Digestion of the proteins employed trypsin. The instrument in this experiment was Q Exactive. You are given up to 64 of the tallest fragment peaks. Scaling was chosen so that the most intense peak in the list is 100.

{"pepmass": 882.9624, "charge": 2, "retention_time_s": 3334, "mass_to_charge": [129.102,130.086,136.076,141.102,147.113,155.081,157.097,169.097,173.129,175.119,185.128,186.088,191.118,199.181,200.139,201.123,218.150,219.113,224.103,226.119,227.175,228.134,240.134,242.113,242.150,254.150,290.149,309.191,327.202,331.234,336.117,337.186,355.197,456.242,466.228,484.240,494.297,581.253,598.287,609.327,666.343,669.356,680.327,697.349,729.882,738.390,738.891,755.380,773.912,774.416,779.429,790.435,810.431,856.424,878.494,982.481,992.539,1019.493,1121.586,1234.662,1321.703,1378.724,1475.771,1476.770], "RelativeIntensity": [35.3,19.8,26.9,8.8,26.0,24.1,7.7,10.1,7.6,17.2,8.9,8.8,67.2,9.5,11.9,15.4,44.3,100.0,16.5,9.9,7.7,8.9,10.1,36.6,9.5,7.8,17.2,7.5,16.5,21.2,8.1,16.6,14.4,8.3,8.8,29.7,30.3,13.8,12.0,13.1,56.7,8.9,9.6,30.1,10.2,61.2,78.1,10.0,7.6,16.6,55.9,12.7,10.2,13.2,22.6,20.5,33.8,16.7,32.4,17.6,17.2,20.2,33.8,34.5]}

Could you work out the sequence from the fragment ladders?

With a charge of 2+, the precursor at m/z 882.9624 amounts to 1763.910 Da as a neutral molecule.

y series | from C-terminus | start H2O + H+ (19.018):
y1 147.113: +128.095 = K
y2 218.150: +71.037 = A
y3 331.234: +113.084 = L/I
y4 494.297: +163.063 = Y
y5 609.327: +115.030 = D
y6 666.343: +57.016 = G
y7 779.429: +113.086 = L/I
y8 878.494: +99.065 = V
y9 992.539: +114.045 = N
y10 1121.586: +129.047 = E
y11 1234.662: +113.076 = L/I
y12 1321.703: +87.041 = S
y13 1378.724: +57.021 = G
y14 1475.771: +97.047 = P
From the last y ion to the whole peptide (MH+): 289.15 = a gap (residues unknown)

The b ions, taken from the N-terminus, build up from a proton (1.007):
b2 219.113: +218.106 = possibly A + F (order not shown)
b3 290.149: +71.036 = A

Reading, N- to C-terminus: {218.106}APGSLENVLGDYLAK (unresolved stretches are given as masses). Each L may be isoleucine.

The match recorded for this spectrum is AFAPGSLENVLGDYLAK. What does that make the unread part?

218.106 Da is AF, whose residues add up to 218.106.
The whole peptide comes to 1763.909 Da, against 1763.910 measured.

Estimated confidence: secure
Peak assignments:
129.102 → y1-H2O
130.086 → y1-NH3
136.076 → Imm-Y
141.102 → AP-CO internal
147.113 → y1
155.081 → PG internal
169.097 → AP internal
185.128 → LA internal
191.118 → a2
200.139 → y2-H2O
201.123 → y2-NH3
218.150 → y2
219.113 → b2
224.103 → PGS-H2O internal
226.119 → APG internal
242.113 → PGS internal
290.149 → b3
327.202 → NVL internal
331.234 → y3
336.117 → GDY internal
355.197 → PGSL internal
456.242 → LENV internal
484.240 → PGSLE internal
494.297 → y4
609.327 → y5
666.343 → y6
729.882 → y14-NH3++
738.390 → y14++
738.891 → y14++ 13C
773.912 → y15++
779.429 → y7
878.494 → y8
992.539 → y9
1121.586 → y10
1234.662 → y11
1321.703 → y12
1378.724 → y13
1475.771 → y14
1476.770 → y14 13C